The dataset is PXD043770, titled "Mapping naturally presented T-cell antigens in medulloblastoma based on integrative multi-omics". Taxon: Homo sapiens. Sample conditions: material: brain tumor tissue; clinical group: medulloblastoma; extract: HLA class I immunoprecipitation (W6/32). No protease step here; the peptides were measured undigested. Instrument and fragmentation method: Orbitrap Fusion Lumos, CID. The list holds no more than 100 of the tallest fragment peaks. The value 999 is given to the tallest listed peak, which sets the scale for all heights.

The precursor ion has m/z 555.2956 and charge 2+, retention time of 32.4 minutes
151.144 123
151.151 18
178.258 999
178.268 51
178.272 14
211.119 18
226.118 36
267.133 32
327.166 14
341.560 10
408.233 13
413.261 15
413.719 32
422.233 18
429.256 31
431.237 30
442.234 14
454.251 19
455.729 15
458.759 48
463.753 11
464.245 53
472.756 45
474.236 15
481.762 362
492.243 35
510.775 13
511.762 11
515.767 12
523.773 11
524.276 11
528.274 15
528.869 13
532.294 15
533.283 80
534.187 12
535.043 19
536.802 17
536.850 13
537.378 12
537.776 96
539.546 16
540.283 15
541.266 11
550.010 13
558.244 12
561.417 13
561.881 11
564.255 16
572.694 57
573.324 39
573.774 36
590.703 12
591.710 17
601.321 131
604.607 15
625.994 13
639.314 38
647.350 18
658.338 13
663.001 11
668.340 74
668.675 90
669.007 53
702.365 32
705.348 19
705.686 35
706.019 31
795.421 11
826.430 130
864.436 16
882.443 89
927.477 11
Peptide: ARSRFPQTF
Confidence: 99%
Mods: none
Calculated monoisotopic mass: 1108.5778 Da
Bond coverage: 6 of 8
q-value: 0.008
Protein: Melanoma-associated antigen D1 (MAGED1, Q9Y5V3)
Organism: Homo sapiens
Neutral mass: 1108.577 Da
Fragment ions: 267.133: y2, 492.243: y4, 639.314: y5, 795.421: y6, 882.443: y7, 422.233: b7 2+, 472.756: b8 2+, 474.236: y4-H2O, 864.436: y7-H2O, 510.775: y8-H2O 2+, 211.119: b2-NH3, 454.251: b4-NH3, 601.321: b5-NH3, 826.430: b7-NH3, 413.719: b7-NH3 2+, 927.477: b8-NH3, 463.753: b8-H2O 2+, 464.245: b8-NH3 2+, 327.166: internal PQT